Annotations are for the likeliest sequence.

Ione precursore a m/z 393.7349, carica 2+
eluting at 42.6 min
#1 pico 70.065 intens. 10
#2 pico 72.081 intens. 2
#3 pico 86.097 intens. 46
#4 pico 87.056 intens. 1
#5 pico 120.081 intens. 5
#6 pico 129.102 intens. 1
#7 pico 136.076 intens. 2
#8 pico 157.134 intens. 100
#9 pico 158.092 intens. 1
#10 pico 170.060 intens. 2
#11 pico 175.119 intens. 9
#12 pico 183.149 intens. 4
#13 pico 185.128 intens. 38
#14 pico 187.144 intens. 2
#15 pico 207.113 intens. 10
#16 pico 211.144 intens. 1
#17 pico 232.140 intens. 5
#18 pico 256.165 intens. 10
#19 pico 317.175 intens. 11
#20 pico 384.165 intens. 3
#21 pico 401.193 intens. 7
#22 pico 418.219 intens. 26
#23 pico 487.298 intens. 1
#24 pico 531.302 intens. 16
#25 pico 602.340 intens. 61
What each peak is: 175.119 (y1+ +R), 232.140 (y2+ +G), 418.219 (y3+ +W), 531.302 (y4+ +L), 602.340 (y5+ +A), 185.128 (b2+ +AI), 256.165 (b3+ +A), 158.092 (y1-NH3+), 401.193 (y3-NH3+), 157.134 (a2+), 86.097 (L/I immonium)
Top candidate: AIALWGR
Confidence: 99%
Mass error: +0.6 ppm; Explained intensity: 85%; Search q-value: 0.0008; Precursor neutral mass: 785.455 Da; Order taken from the database: A1-I2

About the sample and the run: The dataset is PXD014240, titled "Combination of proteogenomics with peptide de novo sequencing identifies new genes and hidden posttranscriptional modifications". Origin (species): Sordaria macrospora. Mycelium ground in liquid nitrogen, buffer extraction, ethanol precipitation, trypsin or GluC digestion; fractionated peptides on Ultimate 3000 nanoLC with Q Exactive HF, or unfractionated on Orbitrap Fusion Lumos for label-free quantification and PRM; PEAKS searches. Sample conditions: strain: R19027 (wild type); genotype: wild type; genome: PRJNA391581; material: mycelium; time: 7 days; medium: BMM liquid medium; method: trypsin digestion, pH 8. The enzyme used for digestion was trypsin.